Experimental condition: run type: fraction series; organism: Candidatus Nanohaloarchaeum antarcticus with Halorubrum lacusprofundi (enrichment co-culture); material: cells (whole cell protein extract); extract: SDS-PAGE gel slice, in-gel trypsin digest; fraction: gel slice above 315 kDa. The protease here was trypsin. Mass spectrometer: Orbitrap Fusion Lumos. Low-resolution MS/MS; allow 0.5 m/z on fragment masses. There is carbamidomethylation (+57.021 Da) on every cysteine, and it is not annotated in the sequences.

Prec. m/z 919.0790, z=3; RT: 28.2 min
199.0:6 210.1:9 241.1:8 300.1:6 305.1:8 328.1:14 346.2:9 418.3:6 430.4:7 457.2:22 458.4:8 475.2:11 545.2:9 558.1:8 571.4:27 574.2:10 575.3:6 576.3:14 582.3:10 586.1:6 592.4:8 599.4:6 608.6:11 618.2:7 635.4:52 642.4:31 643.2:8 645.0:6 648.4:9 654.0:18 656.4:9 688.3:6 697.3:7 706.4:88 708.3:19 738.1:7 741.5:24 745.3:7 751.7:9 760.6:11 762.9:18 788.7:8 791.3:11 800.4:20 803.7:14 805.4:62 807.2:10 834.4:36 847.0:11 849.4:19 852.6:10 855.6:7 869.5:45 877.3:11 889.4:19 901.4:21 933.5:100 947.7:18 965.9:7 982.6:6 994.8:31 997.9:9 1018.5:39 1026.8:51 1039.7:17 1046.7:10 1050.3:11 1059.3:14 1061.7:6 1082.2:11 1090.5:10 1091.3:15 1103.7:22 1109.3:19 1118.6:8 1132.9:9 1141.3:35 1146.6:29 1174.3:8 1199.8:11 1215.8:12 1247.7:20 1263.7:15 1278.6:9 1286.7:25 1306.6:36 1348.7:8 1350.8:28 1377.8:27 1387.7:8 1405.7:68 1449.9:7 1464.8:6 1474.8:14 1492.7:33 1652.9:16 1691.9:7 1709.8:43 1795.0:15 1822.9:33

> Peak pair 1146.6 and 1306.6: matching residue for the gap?
Between the peaks lies a gap of 160.0, matching cysteine (C) with carbamidomethylation, for which the residue mass is 160.0.

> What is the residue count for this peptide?
Number of residues: 25.

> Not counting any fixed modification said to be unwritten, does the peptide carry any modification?
Yes, the peptide carries acetylation on the N-terminus and oxidation on M21.

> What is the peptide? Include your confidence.
(+42.01)-SESETQGTRQCVSCGIQVAGM(+15.99)NAAR - 99%

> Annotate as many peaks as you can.
933.5 -> y_9 | 706.4 -> y_7 | 1405.7 -> b_12 | 805.4 -> y_8 | 635.4 -> y_6 | 1026.8 -> y_19++ | 869.5 -> y_16++ | 1709.8 -> b_15 | 1018.5 -> b_9 | 1306.6 -> b_11 | 834.4 -> a_8 | 1141.3 -> y_21++ | 1492.7 -> b_13 | 1822.9 -> b_16 | 1146.6 -> b_10 | 1350.8 -> y_13 | 457.2 -> b_4-H2O | 1103.7 -> y_11 | 654.0 -> b_11++ | 947.7 -> y_17++ | 1263.7 -> y_12 | 576.3 -> b_5 | 328.1 -> b_3-H2O | 475.2 -> b_4 | 1046.7 -> y_10 | 1090.5 -> y_20++ | 997.9 -> y_18++ | 346.2 -> b_3 | 1278.6 -> a_11 | 458.4 -> b_4-H2O 13C | 1387.7 -> b_12-H2O | 241.1 -> b_2-H2O | 1118.6 -> a_10 | 1449.9 -> y_14 | 1691.9 -> b_15-H2O | 738.1 -> b_13-H2O++ | 855.6 -> b_15++ | 688.3 -> y_7-H2O

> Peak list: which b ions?
b3, b4, b5, b9, b10, b11, b12, b13, b15 and b16.

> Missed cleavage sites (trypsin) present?
Cleavage did not occur after R9; the total is 1.

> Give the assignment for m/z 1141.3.
m/z 1141.3 is identified as y_21++, representing the last 21 residues (TQGTRQCVSCGIQVAGMNAAR), charge 2+.